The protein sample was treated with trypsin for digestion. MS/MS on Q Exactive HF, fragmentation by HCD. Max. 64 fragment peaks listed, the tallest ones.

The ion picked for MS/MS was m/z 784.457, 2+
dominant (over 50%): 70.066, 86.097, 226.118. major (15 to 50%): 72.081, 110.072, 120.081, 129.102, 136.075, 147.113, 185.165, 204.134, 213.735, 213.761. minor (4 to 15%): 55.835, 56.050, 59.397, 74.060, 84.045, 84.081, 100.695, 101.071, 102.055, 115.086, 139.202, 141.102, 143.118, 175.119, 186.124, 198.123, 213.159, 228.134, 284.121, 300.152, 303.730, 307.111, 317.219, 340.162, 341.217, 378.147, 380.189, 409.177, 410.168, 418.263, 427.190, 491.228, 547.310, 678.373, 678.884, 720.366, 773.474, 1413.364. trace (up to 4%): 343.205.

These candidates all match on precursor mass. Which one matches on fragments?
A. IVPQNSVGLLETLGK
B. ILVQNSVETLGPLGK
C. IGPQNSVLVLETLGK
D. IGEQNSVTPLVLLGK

Best fit: A
Count the b and y ions that match: 8 for A, 3 for B, 5 for C and 4 for D.

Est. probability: 99%
Fragment assignments:
y1	147.113
y2	204.134
y3	317.219
y4	418.263
y5	547.310
y7	773.474
y13++	678.373
b2	213.159
y1-H2O	129.102
y2-H2O	186.124
a2	185.165
internal PQ-CO	198.123
internal PQ	226.118
internal PQN	340.162
internal PQNS	427.190
imm(P)	70.066
imm(V)	72.081
imm(T)	74.060
imm(E-H2O)	84.045
imm(K-NH3)	84.081
imm(L/I)	86.097
imm(Q)	101.071
imm(E)	102.055